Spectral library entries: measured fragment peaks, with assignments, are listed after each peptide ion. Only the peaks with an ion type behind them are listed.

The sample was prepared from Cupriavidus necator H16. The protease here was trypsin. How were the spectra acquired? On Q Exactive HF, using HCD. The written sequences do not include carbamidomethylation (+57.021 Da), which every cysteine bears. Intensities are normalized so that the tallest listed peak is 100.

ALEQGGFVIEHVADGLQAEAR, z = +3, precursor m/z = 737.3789
157.134 100 a2
171.113 28 int. VA
185.128 57 b2
243.134 27 int. LE
246.156 15 y2
357.176 25 int. ADGL
583.799 20 y11^2
704.862 18 y13^2
744.400 38 y7
754.393 17 y14^2
754.897 18 y14^2+i
856.443 20 y16^2
859.428 23 y8
884.952 61 y17^2
930.463 64 y9
940.472 45 y18-17^2
948.983 17 y18^2
1004.498 16 y19-18^2
1013.504 32 y19^2
1029.533 30 y10
1166.593 34 y11
1295.634 25 y12
1408.719 17 y13
ID confidence: high

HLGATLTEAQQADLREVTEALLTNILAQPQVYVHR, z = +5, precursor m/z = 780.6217
312.177 8 y2
329.182 14 int. LTN
338.692 10 b7-18^2
403.213 11 b8-18^2
411.246 5 y3
442.266 7 int. LLTN
447.738 9 b9^2
449.748 18 y7^2
480.256 7 b5
505.268 5 y8-17^2
549.296 6 y9^2
574.310 12 y4
575.797 5 b11^2
593.341 14 b6
605.838 12 y10^2
662.382 6 y11^2
673.378 8 y5
676.378 10 b7-18
694.388 9 b7
719.403 7 y12^2
769.926 20 y13^2
823.431 23 b8
826.469 10 y14^2
867.942 13 b16^2
894.470 13 b9
898.490 100 y7
917.478 17 b17^2
958.997 7 b18-18^2
968.003 6 b18^2
1022.525 7 b10
1026.549 25 y8
1032.522 23 b19^2
1059.536 9 b20-17^2
1068.041 50 b20^2
1097.585 38 y9
1124.582 26 b21^2
1210.670 25 y10
ID confidence: high

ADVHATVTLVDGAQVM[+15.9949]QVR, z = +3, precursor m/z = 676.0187
173.056 12 int. DG
175.119 46 y1
200.140 35 int. QV-28
215.103 13 int. DV
228.134 16 int. QV
244.093 11 int. DGA
272.124 13 int. VDG
274.188 17 y2
389.197 11 b8-18^2
402.246 27 y3
423.199 13 b4
445.740 16 b9-18^2
485.284 25 y4-64
494.236 27 b5
549.282 70 y4
584.352 37 y5-64
595.284 21 b6
648.350 83 y5
694.351 29 b7
712.411 38 y6-64
759.377 16 y6-17
776.409 66 y6
777.390 100 b8-18
795.400 60 b8
840.470 30 y8-64
847.450 20 y7
890.474 73 b9-18
904.467 45 y8
908.484 55 b9
955.496 54 y9-64
1002.472 11 y9-17
1007.560 16 b10
1019.494 75 y9
1118.563 12 y10
ID confidence: high

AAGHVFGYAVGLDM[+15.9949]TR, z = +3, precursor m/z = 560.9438
120.081 10 imm. F
136.076 30 imm. Y
143.118 34 int. AV-28
171.113 13 int. AV
175.119 7 y1
337.163 8 b4
359.204 9 y3-64
404.205 8 y7^2
423.202 13 y3
436.230 15 b5
474.231 17 y4-64
538.229 43 y4
583.300 9 b6
587.315 12 y5-64
640.321 15 b7
644.337 76 y6-64
651.313 19 y5
708.335 100 y6
743.405 14 y7-64
775.383 7 a8
803.384 48 b8
807.403 16 y7
846.426 9 a9
874.422 68 b9
878.438 12 y8
ID confidence: high

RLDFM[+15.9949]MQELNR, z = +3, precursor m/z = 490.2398
102.055 34 imm. E
104.053 28 imm. M
120.081 88 imm. F
175.119 58 y1
385.220 29 b3
402.246 31 y3
531.289 52 y4
532.289 100 b4
659.348 33 y5
679.323 41 b5
790.390 21 y6
ID confidence: high